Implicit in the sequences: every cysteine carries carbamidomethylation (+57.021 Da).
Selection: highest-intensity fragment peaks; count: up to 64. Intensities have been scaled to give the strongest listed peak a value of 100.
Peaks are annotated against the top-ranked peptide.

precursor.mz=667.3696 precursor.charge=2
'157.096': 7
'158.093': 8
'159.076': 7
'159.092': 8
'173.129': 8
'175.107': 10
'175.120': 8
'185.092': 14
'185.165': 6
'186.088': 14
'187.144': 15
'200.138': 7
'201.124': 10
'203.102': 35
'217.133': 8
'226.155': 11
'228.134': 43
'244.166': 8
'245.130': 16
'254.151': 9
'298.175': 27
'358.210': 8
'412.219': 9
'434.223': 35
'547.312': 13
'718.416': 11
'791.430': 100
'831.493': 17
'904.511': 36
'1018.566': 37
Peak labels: 791.430 (y(7)), 228.134 (int. IN), 1018.566 (y(9)), 904.511 (y(8)), 203.102 (b(2)), 434.223 (y(4)), 298.175 (b(3)-H2O), 245.130 (int. PF), 185.092 (b(2)-H2O), 547.312 (y(5)), 175.107 (a(2)), 412.219 (b(4)-H2O), 217.133 (int. PF-CO), 358.210 (int. LPF), 200.138 (int. IN-CO)
Rank 1: TTINLPFITADK
Confidence: 0.99
Other candidates: n/a
Formula: C61H100N14O19 | Intensity explained: 73% | From protein: Chaperone protein dnaK (dnaK, A0T0X1) | Residues whose order the peaks leave open: P6-F7, T9-K12

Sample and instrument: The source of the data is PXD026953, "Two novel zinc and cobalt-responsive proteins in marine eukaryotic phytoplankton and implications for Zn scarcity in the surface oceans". Peptides were produced with trypsin as the protease. These spectra were measured on Q Exactive.